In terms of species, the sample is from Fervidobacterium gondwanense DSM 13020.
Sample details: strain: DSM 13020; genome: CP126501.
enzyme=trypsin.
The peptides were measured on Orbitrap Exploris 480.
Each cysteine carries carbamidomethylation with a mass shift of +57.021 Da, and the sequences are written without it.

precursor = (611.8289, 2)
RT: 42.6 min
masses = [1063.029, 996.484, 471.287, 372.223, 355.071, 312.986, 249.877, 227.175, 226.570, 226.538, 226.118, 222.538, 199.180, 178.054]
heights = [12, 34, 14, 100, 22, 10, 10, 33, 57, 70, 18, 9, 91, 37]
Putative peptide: IISSGMYVPQK
Match probability: 0.90
Calculated monoisotopic mass: 1221.6427 Da
Precursor mass error: +0.4 ppm
Bonds covered: 3 of 10
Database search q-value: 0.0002
Protein match: 3-oxoacyl-[acyl-carrier-protein] synthase-3 (SAMN02745226_00636, A0A1M7S7Q4)
Residues whose order the peaks leave open: S3-Y7, P9-K11
Peak identities: 199.18 a2, 226.12 int. PQ, 227.18 b2, 372.22 y3, 471.29 y4, 996.48 y9